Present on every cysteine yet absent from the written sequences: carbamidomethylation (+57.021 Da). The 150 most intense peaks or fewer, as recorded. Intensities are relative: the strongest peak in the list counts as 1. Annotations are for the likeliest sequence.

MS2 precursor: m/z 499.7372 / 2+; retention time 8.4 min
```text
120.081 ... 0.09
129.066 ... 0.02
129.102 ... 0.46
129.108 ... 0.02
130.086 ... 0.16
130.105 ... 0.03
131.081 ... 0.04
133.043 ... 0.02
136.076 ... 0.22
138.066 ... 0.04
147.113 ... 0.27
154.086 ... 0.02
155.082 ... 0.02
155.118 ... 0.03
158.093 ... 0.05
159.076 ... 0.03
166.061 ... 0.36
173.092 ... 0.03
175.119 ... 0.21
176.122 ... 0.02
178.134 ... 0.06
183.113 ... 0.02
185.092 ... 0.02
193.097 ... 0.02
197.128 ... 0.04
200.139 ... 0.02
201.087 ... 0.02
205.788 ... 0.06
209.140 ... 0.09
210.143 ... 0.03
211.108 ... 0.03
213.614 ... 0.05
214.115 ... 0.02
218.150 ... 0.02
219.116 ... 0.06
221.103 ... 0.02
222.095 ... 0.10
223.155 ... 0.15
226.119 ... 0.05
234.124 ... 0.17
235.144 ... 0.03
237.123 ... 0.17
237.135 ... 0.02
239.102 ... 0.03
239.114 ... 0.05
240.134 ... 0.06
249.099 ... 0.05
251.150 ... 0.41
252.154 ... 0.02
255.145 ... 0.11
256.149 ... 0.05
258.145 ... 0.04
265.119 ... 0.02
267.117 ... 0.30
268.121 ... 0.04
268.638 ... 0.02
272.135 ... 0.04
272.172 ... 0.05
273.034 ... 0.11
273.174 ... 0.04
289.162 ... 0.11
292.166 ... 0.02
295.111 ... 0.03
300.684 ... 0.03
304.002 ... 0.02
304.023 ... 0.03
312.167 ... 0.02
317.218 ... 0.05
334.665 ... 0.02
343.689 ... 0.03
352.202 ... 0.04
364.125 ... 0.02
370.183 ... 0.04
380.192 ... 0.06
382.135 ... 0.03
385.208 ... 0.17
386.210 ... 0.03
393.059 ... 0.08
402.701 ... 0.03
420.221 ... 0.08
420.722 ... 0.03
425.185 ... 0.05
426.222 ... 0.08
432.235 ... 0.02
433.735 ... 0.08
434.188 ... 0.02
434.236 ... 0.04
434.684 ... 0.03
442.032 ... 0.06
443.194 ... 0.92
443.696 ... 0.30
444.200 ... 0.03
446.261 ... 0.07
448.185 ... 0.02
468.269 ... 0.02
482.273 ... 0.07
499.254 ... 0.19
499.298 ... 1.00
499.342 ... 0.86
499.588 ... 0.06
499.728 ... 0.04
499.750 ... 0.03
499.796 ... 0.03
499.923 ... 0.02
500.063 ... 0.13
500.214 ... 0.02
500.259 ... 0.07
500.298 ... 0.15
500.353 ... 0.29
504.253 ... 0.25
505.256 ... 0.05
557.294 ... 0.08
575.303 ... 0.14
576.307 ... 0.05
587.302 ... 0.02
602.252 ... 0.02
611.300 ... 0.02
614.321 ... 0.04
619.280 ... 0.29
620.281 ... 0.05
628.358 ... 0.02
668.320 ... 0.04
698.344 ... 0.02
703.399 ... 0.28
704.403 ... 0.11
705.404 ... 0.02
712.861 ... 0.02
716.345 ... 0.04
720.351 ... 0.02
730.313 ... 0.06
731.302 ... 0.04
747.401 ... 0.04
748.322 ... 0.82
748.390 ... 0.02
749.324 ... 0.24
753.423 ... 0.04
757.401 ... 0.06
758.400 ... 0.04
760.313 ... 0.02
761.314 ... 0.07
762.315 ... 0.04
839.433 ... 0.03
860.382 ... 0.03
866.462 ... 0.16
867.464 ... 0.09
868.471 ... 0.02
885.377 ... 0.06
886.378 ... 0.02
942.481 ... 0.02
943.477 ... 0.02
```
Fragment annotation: y1+ at 175.119, y2+ at 289.162, y4+ at 504.253, y5+ at 619.280, y6+ at 748.322, y7+ at 885.377, y7++ at 443.194, b2+ at 251.150, b3+ at 380.192, y1-NH3+ at 158.093, y2-NH3+ at 272.135, y5-NH3+ at 602.252, y6-H2O+ at 730.313, y6-NH3+ at 731.302, y7-H2O++ at 434.188, y7-NH3++ at 434.684, a2+ at 223.155, a3+ at 352.202, int HED-H2O at 364.125, int HED at 382.135, y1+ isotope at 176.122, b2+ isotope at 252.154, y7++ isotope at 443.696, y7++ 2nd isotope at 444.200, y4+ isotope at 505.256, y5+ isotope at 620.281, y6+ isotope at 749.324, y7+ isotope at 886.378
Best match: IHEDSQNR
ID confidence: firm
Molecular formula: C39H63N15O16; Theoretical neutral mass: 997.4577 Da; Share of listed intensity explained: 31%; Cleavages seen: 6 of 7; Source protein: Heat shock protein HSP 90-alpha (HSP90AA1, P07900); Peptide ends: one end was not made by the enzyme; Residues the ladder does not order: S5-Q6

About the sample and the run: The analysed material came from Homo sapiens. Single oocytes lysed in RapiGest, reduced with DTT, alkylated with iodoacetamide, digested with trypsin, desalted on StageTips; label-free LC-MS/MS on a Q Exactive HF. Experimental condition: material: oocyte (single cell); time: germinal vesicle stage; treatment: none (immature). Protease used: trypsin. Fragmentation by HCD; spectra measured on Q Exactive HF.